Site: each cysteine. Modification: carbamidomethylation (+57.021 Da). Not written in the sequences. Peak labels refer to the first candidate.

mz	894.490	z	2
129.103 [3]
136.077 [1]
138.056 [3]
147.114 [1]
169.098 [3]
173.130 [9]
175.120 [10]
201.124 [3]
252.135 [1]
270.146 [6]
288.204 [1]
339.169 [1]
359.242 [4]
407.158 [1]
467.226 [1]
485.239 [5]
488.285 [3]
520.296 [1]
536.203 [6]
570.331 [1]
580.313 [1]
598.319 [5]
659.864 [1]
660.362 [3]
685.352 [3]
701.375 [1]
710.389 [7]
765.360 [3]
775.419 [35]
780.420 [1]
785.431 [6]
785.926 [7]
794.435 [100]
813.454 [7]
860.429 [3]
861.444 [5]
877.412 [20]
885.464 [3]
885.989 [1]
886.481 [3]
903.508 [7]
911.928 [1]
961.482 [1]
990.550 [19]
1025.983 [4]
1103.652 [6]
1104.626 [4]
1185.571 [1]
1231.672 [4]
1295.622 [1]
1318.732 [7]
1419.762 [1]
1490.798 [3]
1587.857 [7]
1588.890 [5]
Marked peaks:
m/z 169.10: internal-PA
m/z 173.13: a2
m/z 175.12: y1
m/z 201.12: b2
m/z 252.14: internal-PAT-H2O
m/z 270.15: internal-PAT
m/z 288.20: y2
m/z 485.24: internal-PATSQ
m/z 520.30: y4
m/z 598.32: internal-PATSQL
m/z 659.86: y12(2+)
m/z 660.36: y6-H2O
m/z 685.35: b7
m/z 701.38: y13-H2O(2+)
m/z 710.39: y13(2+)
m/z 775.42: y7
m/z 780.42: b8-H2O
m/z 785.43: y15-H2O(2+)
m/z 785.93: y15-NH3(2+)
m/z 794.44: y15(2+)
m/z 885.46: b9
m/z 885.99: p-NH3(2+)
m/z 886.48: y8-NH3
m/z 903.51: y8
m/z 990.55: y9
m/z 1231.67: y11
m/z 1318.73: y12
m/z 1419.76: y13
m/z 1490.80: y14
m/z 1587.86: y15
First choice: TVPATSQLSKPGTTMLR (prob. 0.99)
Bond coverage: 12 of 16; Protein match: YEATS domain-containing protein 2 (YEATS2, Q9ULM3); Observed mass: 1786.965 Da; Stretches of unproven order: T1-V2, P11-T13, T14-M15

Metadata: The sample derives from Homo sapiens. The digestion used trypsin. Frag. method: HCD.